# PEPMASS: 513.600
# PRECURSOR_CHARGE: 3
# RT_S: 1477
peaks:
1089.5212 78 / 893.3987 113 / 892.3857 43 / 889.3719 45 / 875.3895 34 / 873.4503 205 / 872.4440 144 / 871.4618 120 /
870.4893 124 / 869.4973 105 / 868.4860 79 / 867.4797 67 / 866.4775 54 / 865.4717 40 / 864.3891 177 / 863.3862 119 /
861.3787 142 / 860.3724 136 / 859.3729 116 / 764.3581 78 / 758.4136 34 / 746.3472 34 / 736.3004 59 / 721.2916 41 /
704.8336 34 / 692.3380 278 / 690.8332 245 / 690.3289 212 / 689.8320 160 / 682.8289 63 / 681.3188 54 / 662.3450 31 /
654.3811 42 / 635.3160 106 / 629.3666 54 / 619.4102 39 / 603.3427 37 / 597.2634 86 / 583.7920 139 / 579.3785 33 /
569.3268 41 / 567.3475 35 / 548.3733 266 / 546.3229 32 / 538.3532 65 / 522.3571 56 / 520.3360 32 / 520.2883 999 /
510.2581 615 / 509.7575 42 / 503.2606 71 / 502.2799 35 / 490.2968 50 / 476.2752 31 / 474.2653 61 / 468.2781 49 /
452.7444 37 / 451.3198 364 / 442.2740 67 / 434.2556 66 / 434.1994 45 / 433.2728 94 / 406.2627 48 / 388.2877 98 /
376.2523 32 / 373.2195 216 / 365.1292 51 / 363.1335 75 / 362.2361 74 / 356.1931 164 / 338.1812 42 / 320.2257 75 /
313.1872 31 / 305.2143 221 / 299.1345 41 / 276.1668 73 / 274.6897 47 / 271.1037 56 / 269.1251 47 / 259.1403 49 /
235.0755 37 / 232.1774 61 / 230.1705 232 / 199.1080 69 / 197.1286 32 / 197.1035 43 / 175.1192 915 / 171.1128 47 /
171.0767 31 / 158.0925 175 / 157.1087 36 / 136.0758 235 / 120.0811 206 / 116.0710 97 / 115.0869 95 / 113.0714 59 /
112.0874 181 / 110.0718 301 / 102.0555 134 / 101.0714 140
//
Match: (tmtpro)-QGREEDFPTR
How sure: very strong
Mods: a TMTpro tag on the N-terminus
Molecular formula: C59[13C]7H104N18[15N]2O22
Theoretical neutral mass: 1537.7810 Da
Cleavages seen: 9 of 9
Observed mass: 1537.778 Da
Residues the ladder does not order: none
Fragment annotation: {"y4": 520.2883, "y1": 175.1192, "b6(2+)": 510.2581, "tag ion": 305.2143, "y3": 373.2195, "Imm-F": 120.0811, "Imm-R-NH3": 112.0874, "y1-NH3": 158.0925, "y3-NH3": 356.1931, "Imm-Q": 101.0714, "b7(2+)": 583.7920, "Imm-E": 102.0555, "y7": 893.3987, "y5": 635.3160, "b1": 433.2728, "y6": 764.3581, "y2": 276.1668, "y4-NH3": 503.2606, "b3-NH3": 629.3666, "b2": 490.2968, "y2-NH3": 259.1403, "b5(2+)": 452.7444, "y1-H2O": 157.1087, "y4-H2O": 502.2799, "y6-H2O": 746.3472, "y7-H2O": 875.3895, "b4-NH3": 758.4136}

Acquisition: The sample under study is from Arabidopsis thaliana. Experimental condition: material: seedlings; medium: MS solid medium. The proteins were cleaved with trypsin. Fragmentation: HCD; instrument: Q Exactive HF.